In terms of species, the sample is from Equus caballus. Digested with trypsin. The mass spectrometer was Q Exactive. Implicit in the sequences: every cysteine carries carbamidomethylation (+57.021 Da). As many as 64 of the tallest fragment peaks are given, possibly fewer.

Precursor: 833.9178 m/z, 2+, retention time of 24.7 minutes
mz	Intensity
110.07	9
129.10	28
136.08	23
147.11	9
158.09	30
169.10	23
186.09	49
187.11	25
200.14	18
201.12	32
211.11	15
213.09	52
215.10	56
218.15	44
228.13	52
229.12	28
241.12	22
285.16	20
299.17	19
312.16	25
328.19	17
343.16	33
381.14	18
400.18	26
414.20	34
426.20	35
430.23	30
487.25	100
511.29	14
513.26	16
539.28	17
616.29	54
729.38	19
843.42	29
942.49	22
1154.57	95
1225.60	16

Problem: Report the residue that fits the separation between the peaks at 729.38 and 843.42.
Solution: Observed 114.04, residue mass 114.04, matched to asparagine (N).

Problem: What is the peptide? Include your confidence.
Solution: VDINAPDVNIEGPDAK
How sure: 0.99

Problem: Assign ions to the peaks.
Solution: y1 at 147.11; y2 at 218.15; y4 at 430.23; y5 at 487.25; y6 at 616.29; y7 at 729.38; y8 at 843.42; y9 at 942.49; y11 at 1154.57; y12 at 1225.60; b2 at 215.10; b3 at 328.19; b5 at 513.26; y1-H2O at 129.10; y2-H2O at 200.14; y2-NH3 at 201.12; a2 at 187.11; int(NA-CO) at 158.09; int(AP) at 169.10; int(NA) at 186.09; int(PD) at 213.09; int(IN) at 228.13; int(DI) at 229.12; int(INA) at 299.17; int(PDV) at 312.16; int(DIN) at 343.16; int(DINA) at 414.20; int(PDVN) at 426.20; int(PDVNI) at 539.28

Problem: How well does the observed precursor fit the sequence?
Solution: The calculated value is m/z 833.9178, and the resulting error is 0.0 ppm.

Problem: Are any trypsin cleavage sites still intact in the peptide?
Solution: No missed sites.